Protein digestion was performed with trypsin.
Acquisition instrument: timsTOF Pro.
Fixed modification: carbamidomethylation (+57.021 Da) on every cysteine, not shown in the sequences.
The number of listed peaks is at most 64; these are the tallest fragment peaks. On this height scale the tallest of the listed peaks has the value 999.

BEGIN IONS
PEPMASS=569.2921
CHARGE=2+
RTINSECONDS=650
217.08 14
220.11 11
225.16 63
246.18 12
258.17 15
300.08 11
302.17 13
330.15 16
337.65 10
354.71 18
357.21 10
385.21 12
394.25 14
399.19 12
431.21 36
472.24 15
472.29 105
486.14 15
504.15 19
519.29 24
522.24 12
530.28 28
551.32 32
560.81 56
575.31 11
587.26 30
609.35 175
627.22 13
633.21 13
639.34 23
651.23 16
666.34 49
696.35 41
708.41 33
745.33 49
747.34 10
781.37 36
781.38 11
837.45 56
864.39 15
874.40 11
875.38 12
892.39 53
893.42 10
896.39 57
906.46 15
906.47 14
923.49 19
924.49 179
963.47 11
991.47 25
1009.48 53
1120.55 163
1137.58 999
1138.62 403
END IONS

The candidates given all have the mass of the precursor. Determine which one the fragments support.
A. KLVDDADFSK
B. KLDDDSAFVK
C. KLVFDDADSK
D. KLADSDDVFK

Best fit: B

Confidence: 99%
Peak annotations: 225.16 is b(2)-NH3 | 246.18 is y(2) | 337.65 is b(6)(2+) | 357.21 is b(3) | 472.24 is b(4) | 551.32 is y(5) | 587.26 is b(5) | 666.34 is y(6) | 745.33 is b(7) | 781.37 is y(7) | 874.40 is b(8)-H2O | 875.38 is b(8)-NH3 | 892.39 is b(8) | 896.39 is y(8) | 963.47 is a(9) | 991.47 is b(9) | 1009.48 is y(9) | 1137.58 is precursor